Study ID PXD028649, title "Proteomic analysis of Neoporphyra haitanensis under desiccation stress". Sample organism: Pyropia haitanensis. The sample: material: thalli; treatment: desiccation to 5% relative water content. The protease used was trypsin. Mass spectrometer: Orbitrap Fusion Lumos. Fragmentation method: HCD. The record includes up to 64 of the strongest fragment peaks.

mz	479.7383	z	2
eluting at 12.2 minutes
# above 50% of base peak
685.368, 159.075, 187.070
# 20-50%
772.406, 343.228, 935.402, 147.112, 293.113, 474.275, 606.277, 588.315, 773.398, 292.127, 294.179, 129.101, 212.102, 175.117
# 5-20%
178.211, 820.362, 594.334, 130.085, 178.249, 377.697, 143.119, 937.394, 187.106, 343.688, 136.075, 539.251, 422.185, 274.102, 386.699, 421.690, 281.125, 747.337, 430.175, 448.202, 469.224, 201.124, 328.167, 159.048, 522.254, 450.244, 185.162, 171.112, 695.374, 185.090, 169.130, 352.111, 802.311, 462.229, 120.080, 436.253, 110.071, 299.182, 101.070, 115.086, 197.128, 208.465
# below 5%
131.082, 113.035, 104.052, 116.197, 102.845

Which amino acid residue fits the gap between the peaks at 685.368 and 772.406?
They sit 87.038 apart, and that matches serine (S) (residue mass 87.032).

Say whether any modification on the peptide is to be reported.
No, nothing to report.

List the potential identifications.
{"DASPNMPVK": 0.99}

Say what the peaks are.
y1 at 147.112 | y3 at 343.228 | y4 at 474.275 | y5 at 588.315 | y6 at 685.368 | y7 at 772.406 | y7++ at 386.699 | b2 at 187.070 | b3 at 274.102 | y1-H2O at 129.101 | y1-NH3 at 130.085 | y7-H2O++ at 377.697 | a2 at 159.075 | int. SP at 185.090 | int. PV at 197.128 | int. PN at 212.102 | int. MPV at 328.167 | int. SPNM at 430.175 | immonium M at 104.052

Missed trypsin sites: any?
Count: 0.

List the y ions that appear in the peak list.
y1, y3, y4, y5, y6 and y7.